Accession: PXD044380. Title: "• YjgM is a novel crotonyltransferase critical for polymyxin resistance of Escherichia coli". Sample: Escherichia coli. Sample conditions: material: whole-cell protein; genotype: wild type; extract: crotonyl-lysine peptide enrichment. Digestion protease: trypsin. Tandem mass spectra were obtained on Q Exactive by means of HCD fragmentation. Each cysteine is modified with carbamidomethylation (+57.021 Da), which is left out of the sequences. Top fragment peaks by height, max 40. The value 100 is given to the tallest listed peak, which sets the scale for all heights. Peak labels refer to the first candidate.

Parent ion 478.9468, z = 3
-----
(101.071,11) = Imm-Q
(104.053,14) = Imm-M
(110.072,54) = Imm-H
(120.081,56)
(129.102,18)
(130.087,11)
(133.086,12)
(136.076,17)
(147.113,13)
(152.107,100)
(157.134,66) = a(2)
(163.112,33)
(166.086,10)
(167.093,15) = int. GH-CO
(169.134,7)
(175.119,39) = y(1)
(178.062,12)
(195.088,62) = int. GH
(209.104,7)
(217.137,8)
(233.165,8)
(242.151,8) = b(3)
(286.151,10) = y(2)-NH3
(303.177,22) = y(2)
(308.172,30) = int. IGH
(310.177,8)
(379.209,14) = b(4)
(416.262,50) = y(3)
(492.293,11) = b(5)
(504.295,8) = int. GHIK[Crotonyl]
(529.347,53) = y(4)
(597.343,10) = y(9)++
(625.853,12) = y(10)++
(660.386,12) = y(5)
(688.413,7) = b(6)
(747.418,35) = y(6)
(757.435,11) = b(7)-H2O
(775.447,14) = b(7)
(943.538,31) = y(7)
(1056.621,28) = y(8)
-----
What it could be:
1) AIGHIK[Crotonyl]SMLLQR: 99%
Modified residues: crotonylation on K6
Calculated monoisotopic mass: 1433.8177 Da
Precursor error: +0.6 ppm
Explained intensity: 66%
Bond coverage: 10 of 11
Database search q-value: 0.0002
Precursor neutral mass: 1433.819 Da
Residues whose order the peaks leave open: A1-I2